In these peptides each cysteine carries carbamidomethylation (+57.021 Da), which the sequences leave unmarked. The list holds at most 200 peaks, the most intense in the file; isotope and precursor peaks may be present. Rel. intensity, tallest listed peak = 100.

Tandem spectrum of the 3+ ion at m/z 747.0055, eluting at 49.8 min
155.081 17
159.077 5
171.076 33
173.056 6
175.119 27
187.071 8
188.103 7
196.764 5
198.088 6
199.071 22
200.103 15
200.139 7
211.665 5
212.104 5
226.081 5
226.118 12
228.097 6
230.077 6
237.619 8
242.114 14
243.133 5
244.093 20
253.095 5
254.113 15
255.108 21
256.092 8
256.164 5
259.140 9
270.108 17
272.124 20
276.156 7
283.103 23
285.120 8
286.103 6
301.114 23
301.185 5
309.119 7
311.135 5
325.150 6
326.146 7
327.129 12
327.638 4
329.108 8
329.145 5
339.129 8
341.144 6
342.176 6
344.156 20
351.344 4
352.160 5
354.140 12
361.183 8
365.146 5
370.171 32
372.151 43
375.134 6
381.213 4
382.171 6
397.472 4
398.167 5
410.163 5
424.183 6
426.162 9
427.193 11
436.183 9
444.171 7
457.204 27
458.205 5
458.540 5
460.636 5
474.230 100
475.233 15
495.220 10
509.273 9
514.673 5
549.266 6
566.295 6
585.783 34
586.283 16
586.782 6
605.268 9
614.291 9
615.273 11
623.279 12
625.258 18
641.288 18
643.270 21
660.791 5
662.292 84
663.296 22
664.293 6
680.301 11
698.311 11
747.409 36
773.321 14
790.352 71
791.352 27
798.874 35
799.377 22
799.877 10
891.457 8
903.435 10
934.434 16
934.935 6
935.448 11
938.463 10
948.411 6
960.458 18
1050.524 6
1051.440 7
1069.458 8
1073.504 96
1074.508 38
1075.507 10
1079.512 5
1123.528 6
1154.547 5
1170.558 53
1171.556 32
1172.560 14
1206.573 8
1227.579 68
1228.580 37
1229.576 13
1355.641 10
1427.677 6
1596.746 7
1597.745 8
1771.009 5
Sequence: GDAGAP[+15.9949]GTP[+15.9949]GAQGPP[+15.9949]GLQGMP[+15.9949]GER [0.70]; something unlisted [0.30]
Neutral mass: 2237.995 Da
Labelled peaks: 155.081: internal GP | 159.077: internal GT | 171.076: internal P[+15.9949]G | 173.056: b2 | 175.119: y1 | 187.071: internal DA | 200.103: internal AQ | 226.081: b3-H2O | 237.619: y4^2 | 242.114: internal GAP[+15.9949] | 244.093: b3 | 254.113: internal P[+15.9949]GT-H2O | 272.124: internal P[+15.9949]GT | 283.103: b4-H2O | 301.114: b4 | 325.150: internal GPP[+15.9949]G | 329.145: internal GTP[+15.9949]G | 344.156: y3-NH3 | 354.140: b5-H2O | 361.183: y3 | 370.171: internal P[+15.9949]GAQ | 372.151: b5 | 381.213: internal PP[+15.9949]GL | 427.193: internal P[+15.9949]GAQG | 457.204: y4-NH3 | 458.205: y4-NH3 13C | 474.230: y4 | 475.233: y4 13C | 509.273: internal PP[+15.9949]GLQ | 566.295: internal PP[+15.9949]GLQG | 585.783: y11^2 | 586.283: y11^2 13C | 586.782: y11^2 13C2 | 605.268: y5 | 614.291: y12^2 | 615.273: a8 | 625.258: b8-H2O | 643.270: b8 | 662.292: y6 | 663.296: y6 13C | 773.321: y7-NH3 | 790.352: y7 | 791.352: y7 13C | 798.874: y16^2 | 799.377: y16^2 13C | 799.877: y16^2 13C2 | 903.435: y8 | 934.434: y19^2 | 934.935: y19^2 13C | 960.458: y9 | 1051.440: b13-H2O | 1069.458: b13 | 1073.504: y10 | 1074.508: y10 13C | 1075.507: y10 13C2 | 1170.558: y11 | 1171.556: y11 13C | 1172.560: y11 13C2 | 1227.579: y12 | 1228.580: y12 13C | 1229.576: y12 13C2 | 1355.641: y13 | 1596.746: y16 | 1597.745: y16 13C

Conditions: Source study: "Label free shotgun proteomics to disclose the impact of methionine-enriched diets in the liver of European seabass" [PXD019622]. Sample: Dicentrarchus labrax. The sample: material: liver; time: 85 days of feeding. The peptides result from digestion with trypsin. Instrument of acquisition: Q Exactive.